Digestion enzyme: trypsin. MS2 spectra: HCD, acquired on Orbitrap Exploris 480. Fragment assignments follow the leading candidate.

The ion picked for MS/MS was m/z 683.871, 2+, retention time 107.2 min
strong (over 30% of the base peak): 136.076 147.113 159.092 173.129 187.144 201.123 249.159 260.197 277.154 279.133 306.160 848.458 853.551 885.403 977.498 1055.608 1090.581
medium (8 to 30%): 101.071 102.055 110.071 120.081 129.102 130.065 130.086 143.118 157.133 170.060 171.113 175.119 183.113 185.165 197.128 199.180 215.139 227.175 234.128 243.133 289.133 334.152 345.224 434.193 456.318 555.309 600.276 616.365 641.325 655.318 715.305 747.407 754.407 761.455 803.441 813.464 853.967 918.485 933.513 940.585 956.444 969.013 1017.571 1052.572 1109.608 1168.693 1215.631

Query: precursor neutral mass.
1365.727 Da, obtained as 2 × (m/z − 1.00728).

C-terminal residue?
Residue: lysine (K).

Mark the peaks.
147.11 (y1 +K); 260.20 (y2 +L); 616.37 (y5 +EQV); 747.41 (y6 +M); 848.46 (y7 +T); 977.50 (y8 +E); 1090.58 (y9 +L); 277.15 (b2 +LY); 129.10 (y1-18); 130.09 (y1-17); 249.16 (a2); 101.07 (immonium Q); 102.06 (immonium E); 136.08 (immonium Y)

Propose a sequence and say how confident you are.
LYLETMEQVLK, 99%
Further peaks fit a co-eluting peptide: WFADNAEYGQLLHEDLK (3+, m/z 683.66): 641.33 (y5); 754.41 (y6); 1052.57 (y9); 1215.63 (y10)